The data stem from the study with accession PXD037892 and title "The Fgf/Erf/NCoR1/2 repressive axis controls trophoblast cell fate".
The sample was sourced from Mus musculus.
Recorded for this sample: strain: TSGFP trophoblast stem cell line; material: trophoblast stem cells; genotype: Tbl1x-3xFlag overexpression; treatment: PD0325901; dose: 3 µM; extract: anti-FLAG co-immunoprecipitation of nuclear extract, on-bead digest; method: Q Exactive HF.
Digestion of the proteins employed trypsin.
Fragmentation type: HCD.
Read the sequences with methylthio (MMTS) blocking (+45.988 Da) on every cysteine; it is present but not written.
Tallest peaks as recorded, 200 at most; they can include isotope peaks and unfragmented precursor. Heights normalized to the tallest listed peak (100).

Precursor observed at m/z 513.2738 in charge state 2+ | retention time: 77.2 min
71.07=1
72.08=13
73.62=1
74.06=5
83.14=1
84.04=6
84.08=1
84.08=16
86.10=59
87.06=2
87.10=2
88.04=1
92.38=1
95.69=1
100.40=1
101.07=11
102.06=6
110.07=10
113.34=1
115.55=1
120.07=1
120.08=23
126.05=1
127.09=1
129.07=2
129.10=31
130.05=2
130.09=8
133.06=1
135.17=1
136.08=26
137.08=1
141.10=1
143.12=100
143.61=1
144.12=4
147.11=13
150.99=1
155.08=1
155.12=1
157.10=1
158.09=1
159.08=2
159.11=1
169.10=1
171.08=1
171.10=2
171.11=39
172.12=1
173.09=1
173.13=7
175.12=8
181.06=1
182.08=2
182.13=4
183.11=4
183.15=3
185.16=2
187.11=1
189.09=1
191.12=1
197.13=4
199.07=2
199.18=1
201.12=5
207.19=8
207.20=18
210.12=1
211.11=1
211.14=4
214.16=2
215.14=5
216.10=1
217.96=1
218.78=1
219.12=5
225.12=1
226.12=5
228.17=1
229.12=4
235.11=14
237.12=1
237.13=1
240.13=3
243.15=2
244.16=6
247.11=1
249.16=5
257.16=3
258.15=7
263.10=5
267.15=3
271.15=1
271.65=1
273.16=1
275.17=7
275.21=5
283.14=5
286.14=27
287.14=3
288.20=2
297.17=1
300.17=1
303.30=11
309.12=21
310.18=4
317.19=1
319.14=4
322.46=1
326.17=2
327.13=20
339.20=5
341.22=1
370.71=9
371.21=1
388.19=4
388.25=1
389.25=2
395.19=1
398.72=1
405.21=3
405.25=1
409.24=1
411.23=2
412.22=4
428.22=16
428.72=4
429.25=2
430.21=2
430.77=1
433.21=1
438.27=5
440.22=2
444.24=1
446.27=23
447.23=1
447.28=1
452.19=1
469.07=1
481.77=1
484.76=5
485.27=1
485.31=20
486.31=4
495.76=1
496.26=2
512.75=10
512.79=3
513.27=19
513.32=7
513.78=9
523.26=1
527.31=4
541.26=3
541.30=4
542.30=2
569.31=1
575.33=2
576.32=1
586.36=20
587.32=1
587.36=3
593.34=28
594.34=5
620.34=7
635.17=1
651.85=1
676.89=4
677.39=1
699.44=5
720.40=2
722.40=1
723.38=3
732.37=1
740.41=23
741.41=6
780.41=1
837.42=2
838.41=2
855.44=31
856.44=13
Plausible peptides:
1. GLDFFGNKK	confident
PTMs: none
Calculated mass: 1024.5342 Da
Protein match: Probable ATP-dependent RNA helicase DDX52 (Ddx52, Q8K301)
Precursor neutral mass: 1024.533 Da
Order taken from the database: none
Peak assignments:
143.12,a2
86.10,imm L/I
171.11,b2
129.10,y1-H2O
855.44,y7
593.34,y5
286.14,b3
740.41,y6
120.08,imm F
446.27,y4
513.27,parent^2+
84.08,imm K-NH3
428.22,y7^2+
235.11,DF-CO internal
147.11,y1
856.44,y7 M+1
513.78,parent^2+ M+1
370.71,y6^2+
130.09,y1-NH3
258.15,a3
741.41,y6 M+1
594.34,y5 M+1
275.21,y2
201.12,LD-CO internal
484.76,y8^2+
263.10,DF internal
144.12,a2 M+1
428.72,y7^2+ M+1
229.12,LD internal
319.14,FGN internal
405.21,a4
287.14,b3 M+1
723.38,y6-NH3
838.41,y7-NH3
429.25,y4-NH3
389.25,y3
243.15,NK internal
837.42,y7-H2O
87.10,imm L/I M+1
87.06,imm N
485.27,y8^2+ M+1
433.21,b4
172.12,b2 M+1
297.17,y5^2+
88.04,imm D
447.28,y4 M+1
447.23,FGNK internal
523.26,LDFF internal
300.17,GNK internal
371.21,y6^2+ M+1